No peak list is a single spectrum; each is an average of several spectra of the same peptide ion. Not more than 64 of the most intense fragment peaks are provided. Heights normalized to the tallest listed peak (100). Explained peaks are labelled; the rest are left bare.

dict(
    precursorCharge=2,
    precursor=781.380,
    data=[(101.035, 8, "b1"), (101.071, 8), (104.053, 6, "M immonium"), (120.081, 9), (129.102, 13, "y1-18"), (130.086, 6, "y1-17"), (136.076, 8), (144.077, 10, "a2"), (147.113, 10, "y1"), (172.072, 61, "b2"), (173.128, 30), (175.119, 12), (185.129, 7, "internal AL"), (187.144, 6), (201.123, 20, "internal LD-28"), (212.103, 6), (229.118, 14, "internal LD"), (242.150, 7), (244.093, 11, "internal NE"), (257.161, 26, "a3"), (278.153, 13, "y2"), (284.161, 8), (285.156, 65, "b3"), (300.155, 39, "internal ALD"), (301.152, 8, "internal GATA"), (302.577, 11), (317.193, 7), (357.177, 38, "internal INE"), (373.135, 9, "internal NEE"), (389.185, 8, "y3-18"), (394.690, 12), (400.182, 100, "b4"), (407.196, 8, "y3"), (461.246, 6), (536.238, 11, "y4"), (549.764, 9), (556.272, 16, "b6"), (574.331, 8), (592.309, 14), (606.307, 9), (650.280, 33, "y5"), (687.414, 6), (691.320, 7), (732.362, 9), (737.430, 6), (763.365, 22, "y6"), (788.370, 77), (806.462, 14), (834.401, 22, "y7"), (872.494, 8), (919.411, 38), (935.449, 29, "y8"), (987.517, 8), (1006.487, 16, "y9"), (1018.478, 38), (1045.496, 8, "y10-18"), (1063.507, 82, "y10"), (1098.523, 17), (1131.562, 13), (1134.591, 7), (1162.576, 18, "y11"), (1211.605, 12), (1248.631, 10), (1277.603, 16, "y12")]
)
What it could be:
* [Carbamyl]-GALDVGATAINEEMK (0.99)
PTMs: carbamylation on the N-terminus
Formula: C64H108N18O25S
Matched intensity: 63%
Bond coverage: 14 of 14
Source protein: NADP-dependent malic enzyme (maeB, P76558)
Position in protein: 330-344
Residues the ladder does not order: none

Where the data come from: Species sampled: Escherichia coli. Spectra were acquired by HCD fragmentation.